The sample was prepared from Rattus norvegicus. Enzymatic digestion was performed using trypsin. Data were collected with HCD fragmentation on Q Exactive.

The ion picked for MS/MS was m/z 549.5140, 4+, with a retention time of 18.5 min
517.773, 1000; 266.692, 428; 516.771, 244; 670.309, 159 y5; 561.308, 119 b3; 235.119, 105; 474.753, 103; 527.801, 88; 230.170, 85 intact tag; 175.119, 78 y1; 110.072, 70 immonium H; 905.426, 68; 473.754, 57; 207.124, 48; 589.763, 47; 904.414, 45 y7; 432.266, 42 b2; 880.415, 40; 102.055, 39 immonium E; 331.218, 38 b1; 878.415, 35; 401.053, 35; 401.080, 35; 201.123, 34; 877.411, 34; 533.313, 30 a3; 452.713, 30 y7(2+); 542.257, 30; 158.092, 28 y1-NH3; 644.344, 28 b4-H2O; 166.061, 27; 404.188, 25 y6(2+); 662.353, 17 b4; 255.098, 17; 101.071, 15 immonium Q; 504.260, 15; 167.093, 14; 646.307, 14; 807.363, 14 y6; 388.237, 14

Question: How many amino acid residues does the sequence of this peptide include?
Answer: The peptide has 17 residues.

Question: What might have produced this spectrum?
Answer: [+229.1629]-TTETQDLGSEPHPTHC[+57.0215]R
Confidence: secure
Also possible: none

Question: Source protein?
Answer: Sphingomyelin phosphodiesterase 2 (Smpd2, Q9ET64), residues 396 to 412.

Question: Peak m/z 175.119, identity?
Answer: The annotation at m/z 175.119 is y1, which stands for the last residue (R), charge 1+.

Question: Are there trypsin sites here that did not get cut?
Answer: No missed sites.